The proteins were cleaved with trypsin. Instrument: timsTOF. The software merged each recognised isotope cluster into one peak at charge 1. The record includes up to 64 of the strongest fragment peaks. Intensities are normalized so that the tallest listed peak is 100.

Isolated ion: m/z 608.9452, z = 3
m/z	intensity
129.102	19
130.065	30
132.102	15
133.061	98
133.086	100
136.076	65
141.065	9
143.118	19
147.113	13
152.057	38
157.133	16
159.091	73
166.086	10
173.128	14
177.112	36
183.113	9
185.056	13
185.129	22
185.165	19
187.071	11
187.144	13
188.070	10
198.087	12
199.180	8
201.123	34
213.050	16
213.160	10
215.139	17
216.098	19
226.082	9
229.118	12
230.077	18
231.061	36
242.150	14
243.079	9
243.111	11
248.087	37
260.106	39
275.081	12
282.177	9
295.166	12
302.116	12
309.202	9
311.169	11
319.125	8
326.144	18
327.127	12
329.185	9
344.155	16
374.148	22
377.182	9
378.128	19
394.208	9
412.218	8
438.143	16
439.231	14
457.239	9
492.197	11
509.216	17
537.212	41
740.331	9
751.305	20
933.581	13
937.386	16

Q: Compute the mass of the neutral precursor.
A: The expression (m/z − 1.00728) × 3 evaluates to 1823.814 Da.

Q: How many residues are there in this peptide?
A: Number of residues: 15.

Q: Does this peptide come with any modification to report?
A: Yes. What should be reported: carbamidomethylation on C2.

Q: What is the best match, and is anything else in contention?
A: VC(+57.02)NYVDWIQNTIADN (near certain)

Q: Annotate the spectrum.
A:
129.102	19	none
130.065	30	none
132.102	15	none
133.061	98	y(1)
133.086	100	none
136.076	65	imm. Y
141.065	9	none
143.118	19	none
147.113	13	none
152.057	38	none
157.133	16	none
159.091	73	imm. W
166.086	10	none
173.128	14	none
177.112	36	none
183.113	9	none
185.056	13	none
185.129	22	none
185.165	19	none
187.071	11	none
187.144	13	none
188.070	10	none
198.087	12	none
199.180	8	none
201.123	34	none
213.050	16	none
213.160	10	none
215.139	17	none
216.098	19	none
226.082	9	none
229.118	12	none
230.077	18	y(2)-18
231.061	36	y(2)-17
242.150	14	none
243.079	9	none
243.111	11	none
248.087	37	y(2)
260.106	39	b(2)
275.081	12	none
282.177	9	none
295.166	12	none
302.116	12	none
309.202	9	none
311.169	11	internal NTI-18
319.125	8	y(3)
326.144	18	internal QNT-18
327.127	12	none
329.185	9	internal NTI
344.155	16	internal QNT
374.148	22	b(3)
377.182	9	internal NYV
378.128	19	none
394.208	9	none
412.218	8	none
438.143	16	internal C(+57.02)NY
439.231	14	none
457.239	9	internal IQNT
492.197	11	none
509.216	17	a(4)
537.212	41	b(4)
740.331	9	none
751.305	20	b(6)
933.581	13	none
937.386	16	b(7)

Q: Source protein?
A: Anionic trypsin-2 (Prss2, P07146), residues 232 to 246.

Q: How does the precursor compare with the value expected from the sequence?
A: Theoretical m/z = 608.9456, thus error = -0.6 ppm.

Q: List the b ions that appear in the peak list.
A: b2, b3, b4, b6 and b7.

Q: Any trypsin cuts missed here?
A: No missed sites.